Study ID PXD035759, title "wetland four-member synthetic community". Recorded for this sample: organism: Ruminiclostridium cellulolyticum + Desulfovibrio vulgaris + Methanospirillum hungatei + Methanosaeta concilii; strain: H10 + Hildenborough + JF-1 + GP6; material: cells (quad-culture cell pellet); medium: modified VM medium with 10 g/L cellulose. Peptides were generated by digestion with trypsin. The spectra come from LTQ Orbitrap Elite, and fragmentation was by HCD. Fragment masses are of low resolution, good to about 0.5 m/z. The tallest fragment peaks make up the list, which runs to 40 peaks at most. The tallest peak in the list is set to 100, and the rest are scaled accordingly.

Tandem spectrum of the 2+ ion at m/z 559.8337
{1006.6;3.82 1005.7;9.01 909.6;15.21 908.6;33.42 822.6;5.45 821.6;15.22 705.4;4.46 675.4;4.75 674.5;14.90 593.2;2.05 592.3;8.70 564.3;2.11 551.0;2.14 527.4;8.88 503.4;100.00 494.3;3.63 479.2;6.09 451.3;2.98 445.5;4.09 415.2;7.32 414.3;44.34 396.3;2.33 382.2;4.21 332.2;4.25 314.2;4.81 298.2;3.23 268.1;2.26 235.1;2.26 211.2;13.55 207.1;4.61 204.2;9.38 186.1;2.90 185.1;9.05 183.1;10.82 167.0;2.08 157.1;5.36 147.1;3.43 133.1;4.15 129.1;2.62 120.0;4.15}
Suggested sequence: LPSFFIPLGK
Assignment confidence: 99%
Theoretical neutral mass: 1117.6536 Da; Mass error: -0.6 ppm; Matched intensity: 85%; Cleavages seen: 8 of 9; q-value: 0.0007; Source protein: Extracellular solute-binding protein family 1 (Ccel_2997, B8I8V9); Protein positions: 126-135; Taxon: Ruminiclostridium cellulolyticum; Neutral mass: 1117.653 Da; Residues whose order the peaks leave open: P7-L8
Peak labels:
147.1: y1
204.2: y2
414.3: y4
527.4: y5
674.5: y6
821.6: y7
908.6: y8
1005.7: y9
503.4: y9++
211.2: b2
298.2: b3
592.3: b5
705.4: b6
129.1: y1-H2O
396.3: y4-H2O
494.3: y9-H2O++
183.1: a2
564.3: a5
551.0: p-H2O++
120.0: Imm-F
415.2: y4 M+1
593.2: b5 M+1
675.4: y6 M+1
822.6: y7 M+1
909.6: y8 M+1
1006.6: y9 M+1